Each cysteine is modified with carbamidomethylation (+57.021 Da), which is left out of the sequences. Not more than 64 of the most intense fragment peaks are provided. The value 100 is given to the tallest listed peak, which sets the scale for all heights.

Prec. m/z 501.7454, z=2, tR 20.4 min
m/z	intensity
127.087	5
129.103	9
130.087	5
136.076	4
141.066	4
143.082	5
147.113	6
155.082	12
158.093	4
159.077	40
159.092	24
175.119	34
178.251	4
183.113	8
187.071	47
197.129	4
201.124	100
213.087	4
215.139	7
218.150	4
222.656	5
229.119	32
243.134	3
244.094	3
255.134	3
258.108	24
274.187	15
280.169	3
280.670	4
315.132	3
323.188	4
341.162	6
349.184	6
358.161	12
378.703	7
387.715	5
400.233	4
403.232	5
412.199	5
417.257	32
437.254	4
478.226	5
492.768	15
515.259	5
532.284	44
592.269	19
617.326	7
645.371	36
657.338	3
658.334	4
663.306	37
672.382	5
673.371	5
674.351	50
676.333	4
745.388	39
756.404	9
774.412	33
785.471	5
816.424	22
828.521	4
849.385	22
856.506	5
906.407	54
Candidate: DAAAGDVQ[Deamidated]VR
Conf.: almost certain
Molecular formula: C40H67N13O17
Monoisotopic mass: 1001.4778 Da
Error: -1.5 ppm
Explained intensity: 31%
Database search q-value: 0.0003
Species: Moorella thermoacetica
Measured neutral mass: 1001.476 Da
Fragment matches: 175.119 y1 | 274.187 y2 | 403.232 y3 | 617.326 y5 | 674.351 y6 | 745.388 y7 | 816.424 y8 | 187.071 b2 | 258.108 b3 | 158.093 y1-NH3 | 159.077 a2 | 244.094 int. AGD | 315.132 int. AAGD

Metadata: Sample source (organism): Moorella thermoacetica ATCC 39073. Conditions of this sample: strain: ATCC 39073. Enzyme: trypsin. Instrument = Orbitrap Fusion Lumos; fragmentation = HCD.